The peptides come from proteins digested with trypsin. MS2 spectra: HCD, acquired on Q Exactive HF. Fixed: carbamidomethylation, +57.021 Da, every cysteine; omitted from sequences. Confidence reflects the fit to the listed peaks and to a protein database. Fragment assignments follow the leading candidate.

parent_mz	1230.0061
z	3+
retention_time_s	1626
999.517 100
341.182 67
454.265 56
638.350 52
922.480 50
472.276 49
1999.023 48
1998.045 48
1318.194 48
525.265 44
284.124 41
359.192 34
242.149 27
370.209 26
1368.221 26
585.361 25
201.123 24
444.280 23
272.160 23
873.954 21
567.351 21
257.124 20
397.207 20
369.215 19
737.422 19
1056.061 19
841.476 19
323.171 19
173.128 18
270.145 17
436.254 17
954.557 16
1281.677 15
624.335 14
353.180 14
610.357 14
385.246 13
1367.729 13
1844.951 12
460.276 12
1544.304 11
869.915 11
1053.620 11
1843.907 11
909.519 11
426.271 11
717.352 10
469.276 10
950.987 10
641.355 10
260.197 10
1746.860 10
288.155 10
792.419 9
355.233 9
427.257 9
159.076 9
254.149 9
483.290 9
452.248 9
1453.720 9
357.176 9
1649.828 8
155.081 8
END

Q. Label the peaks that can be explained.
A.
  260.197 y2 +LK
  460.276 y4 +AE
  909.519 y8
  1281.677 y12
  1453.720 y14 +GD
  873.954 y17^2 +PPV
  922.480 y18^2 +P
  950.987 y19^2 +G
  999.517 y20^2 +P
  1056.061 y21^2 +L
  1318.194 y26^2
  1367.729 y27^2 +V
  201.123 b2 +SL
  288.155 b3 +S
  359.192 b4 +A
  472.276 b5 +L
  585.361 b6 +I
  841.476 b8 +QQ
  954.557 b9 +I
  1053.620 b10 +V
  270.145 b3-18
  341.182 b4-18
  454.265 b5-18
  567.351 b6-18
  173.128 a2
  444.280 a5
  155.081 int. PG
  159.076 int. SA
  242.149 int. IQ
  254.149 int. PVG
  257.124 int. QQ
  272.160 int. LSA
  284.124 int. PAD
  355.233 int. LIQ
  357.176 int. DIQ
  370.209 int. IQQ
  385.246 int. LSAL
  397.207 int. PADI
  426.271 int. ALIQ
  427.257 int. LAEL
  469.276 int. QQIV
  483.290 int. LIQQ
  525.265 int. PADIQ
  638.350 int. PADIQL
  1368.221 y27^2 M+1

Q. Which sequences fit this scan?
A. SLSALIQQIVPADIQLPGPPPVGDAATEHQALAELK 0.99

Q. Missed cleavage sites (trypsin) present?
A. Count: 0.

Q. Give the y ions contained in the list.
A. y2, y4, y8, y12, y14, y17, y18, y19, y20, y21, y26 and y27.

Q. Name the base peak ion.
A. The peak at m/z 999.517 comes from y20^2, that is, the last 20 residues (PGPPPVGDAATEHQALAELK), charge 2+.

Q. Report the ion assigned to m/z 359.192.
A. m/z 359.192 corresponds to b4, i.e. the first 4 residues (SLSA), charge 1+.